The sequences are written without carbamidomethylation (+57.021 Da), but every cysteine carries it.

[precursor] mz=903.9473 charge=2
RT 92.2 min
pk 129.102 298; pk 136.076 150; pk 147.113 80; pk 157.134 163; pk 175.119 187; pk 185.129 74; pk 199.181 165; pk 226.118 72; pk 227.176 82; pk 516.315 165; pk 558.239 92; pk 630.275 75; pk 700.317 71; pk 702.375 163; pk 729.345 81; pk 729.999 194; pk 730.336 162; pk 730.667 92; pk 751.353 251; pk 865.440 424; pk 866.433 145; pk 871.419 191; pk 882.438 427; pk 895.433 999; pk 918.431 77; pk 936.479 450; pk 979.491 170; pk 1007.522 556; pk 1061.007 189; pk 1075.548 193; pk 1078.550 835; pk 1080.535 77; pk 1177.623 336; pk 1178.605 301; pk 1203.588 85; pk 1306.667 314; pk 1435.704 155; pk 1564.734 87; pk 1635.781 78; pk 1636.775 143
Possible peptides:
#1 (carb)-KAEEEVAAAYADELVR, 99%
Modified residues: carbamylation on the N-terminus
Molecular formula: C77H123N21O29
Calculated mass: 1805.8796 Da
Mass error: +0.3 ppm
Share of listed intensity explained: 62%
Organism: Homo sapiens
Measured neutral mass: 1805.880 Da
Residues the ladder does not order: A11-D12, E13-V15
Labelled peaks: prec-17^2 895.433, y10 1078.550, y9 1007.522, y8 936.479, y7 865.440, y11 1177.623, y12 1306.667, b8 871.419, y1 175.119, y4 516.315, y6 702.375, y13 1435.704, immonium Y 136.076, y15+i 1636.775, y14 1564.734, b6 729.345, y15 1635.781, b5 630.275, b2-17 226.118

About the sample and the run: Sample source (organism): Homo sapiens. Experimental condition: strain: U2OS; treatment: hydroxyurea; time: 24 h; extract: His10-SUMO-2 conjugate purification (denaturing). Proteolysis: trypsin. Which fragmentation method? HCD.